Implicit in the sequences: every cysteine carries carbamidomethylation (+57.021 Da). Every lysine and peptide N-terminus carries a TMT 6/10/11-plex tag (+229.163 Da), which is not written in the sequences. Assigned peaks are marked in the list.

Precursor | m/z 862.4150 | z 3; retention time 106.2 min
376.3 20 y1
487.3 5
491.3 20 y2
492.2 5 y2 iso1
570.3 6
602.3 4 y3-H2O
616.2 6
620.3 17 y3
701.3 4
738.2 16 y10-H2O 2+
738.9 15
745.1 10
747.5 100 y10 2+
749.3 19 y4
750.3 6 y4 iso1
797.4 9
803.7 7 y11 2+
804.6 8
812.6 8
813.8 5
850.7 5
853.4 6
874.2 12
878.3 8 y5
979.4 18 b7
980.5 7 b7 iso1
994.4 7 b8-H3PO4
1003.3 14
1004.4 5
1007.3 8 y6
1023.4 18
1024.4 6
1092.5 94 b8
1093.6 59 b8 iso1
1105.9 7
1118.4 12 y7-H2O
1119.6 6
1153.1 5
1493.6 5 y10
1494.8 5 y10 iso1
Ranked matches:
1. ILGS(+79.97)LDALPMEEEEEEDK (confidence 90%)
Mods: phosphorylation on S4; Mass error: -1.6 ppm; Bonds covered: 8 of 17; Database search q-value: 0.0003; From protein: Cell division cycle-associated protein 7 (CDCA7, Q9BWT1); Neutral mass: 2584.223 Da; Order taken from the database: I1-A7, P9-E12

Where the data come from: The biological material was derived from Homo sapiens. Nuclear/cytosolic fractionation; LysC/trypsin digestion, TMT labelling and pooling, Fe-NTA phosphopeptide enrichment, high-pH reversed-phase fractionation (6 fractions); nanoLC on Accucore150 C18, Orbitrap Fusion Lumos, SPS-MS3 TMT. Sample conditions: strain: HEK293T; material: cells; extract: phosphopeptide enrichment (Fe-NTA); fraction: 4. Digest: trypsin. Fragment spectra were generated by CID and measured on Orbitrap Fusion Lumos. Fragment m/z values are accurate only to about 0.5.